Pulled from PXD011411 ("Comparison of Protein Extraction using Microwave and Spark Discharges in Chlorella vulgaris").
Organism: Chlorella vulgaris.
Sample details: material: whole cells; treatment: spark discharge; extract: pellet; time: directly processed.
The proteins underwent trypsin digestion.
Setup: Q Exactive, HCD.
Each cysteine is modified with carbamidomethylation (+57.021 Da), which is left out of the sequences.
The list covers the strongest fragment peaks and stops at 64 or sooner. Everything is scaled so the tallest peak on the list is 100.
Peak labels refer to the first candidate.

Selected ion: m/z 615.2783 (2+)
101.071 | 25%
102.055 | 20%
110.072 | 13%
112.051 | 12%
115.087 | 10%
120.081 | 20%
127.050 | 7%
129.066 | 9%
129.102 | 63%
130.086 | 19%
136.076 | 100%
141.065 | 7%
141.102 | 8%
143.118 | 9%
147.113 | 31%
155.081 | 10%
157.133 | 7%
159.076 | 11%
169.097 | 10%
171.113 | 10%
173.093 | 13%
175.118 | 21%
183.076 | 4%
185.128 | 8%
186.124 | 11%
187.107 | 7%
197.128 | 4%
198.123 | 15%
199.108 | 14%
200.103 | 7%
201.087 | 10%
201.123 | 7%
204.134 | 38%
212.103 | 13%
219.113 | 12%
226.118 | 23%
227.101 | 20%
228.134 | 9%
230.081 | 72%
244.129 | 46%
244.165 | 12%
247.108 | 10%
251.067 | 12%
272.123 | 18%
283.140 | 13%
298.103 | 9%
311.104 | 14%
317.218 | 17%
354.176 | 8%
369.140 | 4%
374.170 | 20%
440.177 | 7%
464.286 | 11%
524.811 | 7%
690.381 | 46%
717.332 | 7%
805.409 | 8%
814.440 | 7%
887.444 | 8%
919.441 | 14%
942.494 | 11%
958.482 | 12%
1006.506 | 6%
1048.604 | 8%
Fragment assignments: 102.055 is immonium E; 120.081 is immonium F; 129.102 is y1-H2O+; 130.086 is y1-NH3+; 136.076 is immonium Y; 147.113 is y1+; 186.124 is y2-H2O+; 187.107 is y2-NH3+; 204.134 is y2+; 247.108 is b2-CH4SO+; 311.104 is b2+; 317.218 is y3+; 374.170 is PEF internal; 464.286 is y4+; 690.381 is y6+; 805.409 is y7+
Peptide: YM(+15.99)NDPEFLGK
Probability correct: 99%
Not ruled out: none found
Calculated monoisotopic mass: 1228.5434 Da | Precursor error: -1.1 ppm | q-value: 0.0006 | Protein match: STI1/HOP DP domain-containing protein (D9Q98_000335, A0A9D4Z1J1) | Protein positions: 126-135 | Order taken from the database: Y1-M2, P5-E6